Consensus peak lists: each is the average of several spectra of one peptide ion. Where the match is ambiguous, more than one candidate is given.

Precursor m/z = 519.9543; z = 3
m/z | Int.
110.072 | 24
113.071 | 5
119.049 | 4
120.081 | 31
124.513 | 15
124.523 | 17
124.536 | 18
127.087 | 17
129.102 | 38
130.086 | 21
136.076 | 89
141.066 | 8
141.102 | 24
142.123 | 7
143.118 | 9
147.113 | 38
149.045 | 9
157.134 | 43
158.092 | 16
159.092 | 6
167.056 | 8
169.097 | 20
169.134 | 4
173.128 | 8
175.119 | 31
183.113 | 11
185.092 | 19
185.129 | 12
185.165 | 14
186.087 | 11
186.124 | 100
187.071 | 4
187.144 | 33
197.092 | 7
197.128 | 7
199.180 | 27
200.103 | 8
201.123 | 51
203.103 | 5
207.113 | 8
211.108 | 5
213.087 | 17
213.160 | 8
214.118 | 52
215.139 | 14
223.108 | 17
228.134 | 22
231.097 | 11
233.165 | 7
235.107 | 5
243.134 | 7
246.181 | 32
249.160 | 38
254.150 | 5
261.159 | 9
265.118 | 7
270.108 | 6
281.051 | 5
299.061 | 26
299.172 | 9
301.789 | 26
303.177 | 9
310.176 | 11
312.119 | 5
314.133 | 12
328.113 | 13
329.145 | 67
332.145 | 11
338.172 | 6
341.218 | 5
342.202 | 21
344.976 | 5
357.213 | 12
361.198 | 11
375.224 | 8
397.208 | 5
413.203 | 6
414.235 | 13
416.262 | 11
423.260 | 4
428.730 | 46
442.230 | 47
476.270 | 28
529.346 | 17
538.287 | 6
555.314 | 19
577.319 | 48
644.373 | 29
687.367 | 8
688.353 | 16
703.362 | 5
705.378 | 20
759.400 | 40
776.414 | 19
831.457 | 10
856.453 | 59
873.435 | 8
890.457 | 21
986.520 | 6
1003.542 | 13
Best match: NVDIILNAQTTEVK
Estimated confidence: 99%
Calculated mass: 1556.8410 Da; Share of listed intensity explained: 38%; Cleavages seen: 12 of 13; Protein match: Alkyl hydroperoxide reductase subunit F (ahpF, P35340); Position in protein: 405-418; Organism: Escherichia coli; Residues whose order the peaks leave open: N1-V2
Identified fragments: y1+ = 147.113, y2+ = 246.181, y3+ = 375.224, y4+ = 476.270, y5+ = 577.319, y6+ = 705.378, y7+ = 776.414, y8+ = 890.457, y9+ = 1003.542, b2+ = 214.118, b3+ = 329.145, b4+ = 442.230, b5+ = 555.314, y1-H2O+ = 129.102, y1-NH3+ = 130.086, y3-H2O+ = 357.213, y6-H2O+ = 687.367, y6-NH3+ = 688.353, y8-NH3+ = 873.435, y9-NH3+ = 986.520, b2-NH3+ = 197.092, b3-NH3+ = 312.119, b5-NH3+ = 538.287, a2+ = 186.124, a4+ = 414.235, int. LNA = 299.172, int. TTE-H2O = 314.133, int. TTE = 332.145, int. ILN = 341.218, int. DII = 342.202

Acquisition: Origin (species): Escherichia coli. Fragmented using HCD.